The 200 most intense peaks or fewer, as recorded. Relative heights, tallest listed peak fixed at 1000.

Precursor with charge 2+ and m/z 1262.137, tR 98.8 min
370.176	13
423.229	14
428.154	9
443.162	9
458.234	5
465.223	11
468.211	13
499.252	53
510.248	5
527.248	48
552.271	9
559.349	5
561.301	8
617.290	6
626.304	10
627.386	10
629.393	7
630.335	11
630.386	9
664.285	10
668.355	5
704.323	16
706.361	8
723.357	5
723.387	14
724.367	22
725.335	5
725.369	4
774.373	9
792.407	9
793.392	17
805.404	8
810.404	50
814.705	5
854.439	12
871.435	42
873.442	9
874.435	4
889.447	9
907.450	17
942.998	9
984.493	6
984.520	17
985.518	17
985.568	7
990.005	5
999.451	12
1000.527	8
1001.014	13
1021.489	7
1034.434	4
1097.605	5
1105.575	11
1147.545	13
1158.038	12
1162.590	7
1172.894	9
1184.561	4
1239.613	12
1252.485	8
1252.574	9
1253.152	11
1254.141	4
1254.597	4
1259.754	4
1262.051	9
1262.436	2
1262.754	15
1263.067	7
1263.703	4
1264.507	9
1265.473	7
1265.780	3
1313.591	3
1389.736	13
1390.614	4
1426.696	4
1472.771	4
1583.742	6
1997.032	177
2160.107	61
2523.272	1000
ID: ISYYPVSPNYEILIFATEFTR (90%)
Theoretical neutral mass: 2522.2733 Da
Intensity explained: 77%
Cleavages seen: 13 of 20
Precursor neutral mass: 2522.259 Da
Annotated peaks: p at 2523.27, y17 at 1997.03, y18 at 2160.11, a4 at 499.25, b7 at 810.40, b4 at 527.25, y7 at 871.44, y6 at 724.37, b8 at 907.45, y8 at 984.52, y8 isotope at 985.52, y3 at 423.23, p-H2O++ at 1253.15, b7-H2O at 792.41, y4 at 552.27, b8-H2O at 889.45, y6-H2O at 706.36, b9 at 1021.49, int PNYEI at 617.29, y9 at 1097.61, y17-H2O++ at 990.01, y6 isotope at 725.37, b10 at 1184.56, b12 at 1426.70, b11 at 1313.59

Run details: Protein digestion was performed with trypsin. Run on timsTOF Pro.